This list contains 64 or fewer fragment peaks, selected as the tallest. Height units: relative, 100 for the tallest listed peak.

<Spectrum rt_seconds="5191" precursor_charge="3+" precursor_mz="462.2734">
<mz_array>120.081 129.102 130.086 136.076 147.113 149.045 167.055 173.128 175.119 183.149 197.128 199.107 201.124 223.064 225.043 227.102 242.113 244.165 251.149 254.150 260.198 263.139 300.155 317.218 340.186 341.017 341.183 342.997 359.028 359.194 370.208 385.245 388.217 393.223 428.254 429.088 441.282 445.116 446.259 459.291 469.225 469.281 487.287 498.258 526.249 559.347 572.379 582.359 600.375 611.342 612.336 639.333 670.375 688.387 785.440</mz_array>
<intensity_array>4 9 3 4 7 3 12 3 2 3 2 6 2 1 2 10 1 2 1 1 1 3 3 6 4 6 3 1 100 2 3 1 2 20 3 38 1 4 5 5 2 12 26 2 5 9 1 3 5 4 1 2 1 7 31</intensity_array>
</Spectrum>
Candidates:
1. KSATVIPEIEGIK	secure
Modified residues: none
Mass error: +0.7 ppm
Share of listed intensity explained: 47%
Source protein: Versican core protein (VCAN, P13611)
Protein positions: 2698-2710
Precursor neutral mass: 1383.798 Da
Residues whose order the peaks leave open: K1-T4
Ions assigned:
ion	m/z
y1-H2O	129.10
y1-NH3	130.09
y1	147.11
b2-NH3	199.11
y2	260.20
internal IEG	300.16
y3	317.22
internal IPE	340.19
internal SATV	359.19
b4-H2O	370.21
internal ATVI	385.25
b4	388.22
y7++	393.22
y4-H2O	428.25
y4	446.26
a5	459.29
internal PEIE	469.23
b5-H2O	469.28
b5	487.29
internal PEIEG	526.25
y5	559.35
a6	572.38
b6-H2O	582.36
b6	600.38
b12-NH3++	611.34
internal PEIEGI	639.33
y6-H2O	670.38
y6	688.39
y7	785.44

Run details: In terms of species, the sample is from Homo sapiens. Enzymatic digestion was performed using trypsin. Peptide fragmentation: HCD.